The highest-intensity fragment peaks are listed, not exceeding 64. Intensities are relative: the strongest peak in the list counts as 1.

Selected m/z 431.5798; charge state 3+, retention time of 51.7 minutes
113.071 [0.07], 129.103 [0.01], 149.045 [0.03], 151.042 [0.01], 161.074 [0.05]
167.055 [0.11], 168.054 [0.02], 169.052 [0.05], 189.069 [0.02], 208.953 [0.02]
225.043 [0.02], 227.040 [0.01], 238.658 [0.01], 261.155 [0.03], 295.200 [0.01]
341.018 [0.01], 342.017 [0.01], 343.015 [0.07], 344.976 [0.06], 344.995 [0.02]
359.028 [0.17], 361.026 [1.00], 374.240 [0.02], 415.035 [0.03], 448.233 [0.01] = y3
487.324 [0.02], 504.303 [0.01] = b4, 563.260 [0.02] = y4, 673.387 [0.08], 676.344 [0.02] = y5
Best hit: HRPIILDC[+57.0215]LR - 90%
Mods: carbamidomethylation on C8
Calculated mass: 1291.7183 Da
Precursor error: -0.6 ppm
Intensity explained: 3%
Cleavages seen: 4 of 9
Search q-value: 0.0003
Protein match: AP-1 complex subunit gamma (A0A0F7SW99)
Order taken from the database: H1-I4, C8-R10
Looks chimeric with: GMGELLGGK/2 at m/z 431.23, with b2 189.07, y3 261.16, y4 374.24, y5 487.32, y7 673.39

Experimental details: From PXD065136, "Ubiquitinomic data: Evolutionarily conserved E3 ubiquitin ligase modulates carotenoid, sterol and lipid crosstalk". Sample species: Phaffia rhodozyma. Experimental condition: strain: CBS 6938; material: cells; time: 12 h culture; extract: K-ε-GG ubiquitin remnant peptide enrichment. Cleaved with trypsin. The mass spectrometer used was Q Exactive HF-X, with HCD as the fragmentation method.